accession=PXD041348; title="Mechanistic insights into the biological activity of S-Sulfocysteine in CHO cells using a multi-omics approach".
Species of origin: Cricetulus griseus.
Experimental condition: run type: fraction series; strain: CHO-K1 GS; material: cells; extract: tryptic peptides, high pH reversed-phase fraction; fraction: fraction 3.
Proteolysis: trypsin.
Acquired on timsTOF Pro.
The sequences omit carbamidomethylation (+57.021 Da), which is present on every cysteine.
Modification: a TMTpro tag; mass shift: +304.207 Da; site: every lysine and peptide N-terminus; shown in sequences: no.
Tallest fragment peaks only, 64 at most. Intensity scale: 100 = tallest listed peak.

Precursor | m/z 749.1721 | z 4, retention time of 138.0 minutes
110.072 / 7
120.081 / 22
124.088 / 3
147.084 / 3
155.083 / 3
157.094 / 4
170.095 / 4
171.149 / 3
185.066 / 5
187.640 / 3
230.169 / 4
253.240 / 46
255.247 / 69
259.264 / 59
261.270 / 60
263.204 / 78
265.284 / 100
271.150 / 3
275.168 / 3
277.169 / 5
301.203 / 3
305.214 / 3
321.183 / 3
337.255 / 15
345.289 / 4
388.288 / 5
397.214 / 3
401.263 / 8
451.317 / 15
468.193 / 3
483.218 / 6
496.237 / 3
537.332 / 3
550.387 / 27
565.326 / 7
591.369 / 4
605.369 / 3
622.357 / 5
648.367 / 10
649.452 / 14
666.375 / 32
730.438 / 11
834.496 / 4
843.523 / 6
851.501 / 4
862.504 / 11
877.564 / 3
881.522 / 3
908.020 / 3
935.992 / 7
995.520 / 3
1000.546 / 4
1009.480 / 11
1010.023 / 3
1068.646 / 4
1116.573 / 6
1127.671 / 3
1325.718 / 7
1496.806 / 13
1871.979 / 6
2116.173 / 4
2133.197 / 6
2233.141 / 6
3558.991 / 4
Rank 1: PYTPVSSDDDKGFVDLVVK
Chance of being right: 99%
Could also be: nothing close
Mods: only the fixed ones | Elemental formula: C118[13C]21H220N24[15N]6O41 | Monoisotopic mass: 2992.6579 Da | Mass error: +0.5 ppm | Cleavages seen: 9 of 18 | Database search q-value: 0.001 | Observed mass: 2992.659 Da | Order not fixed by the main ion series: P1-Y2, P4-V5, S6-G12, F13-V14
Fragment ions: 120.08: imm(F), 305.21: tag ion, 451.32: y1, 537.33: a2, 550.39: y2, 565.33: b2, 648.37: b3-H2O, 649.45: y3, 666.38: b3, 834.50: a5, 862.50: b5, 877.56: y5, 935.99: b12^2, 1116.57: b15^2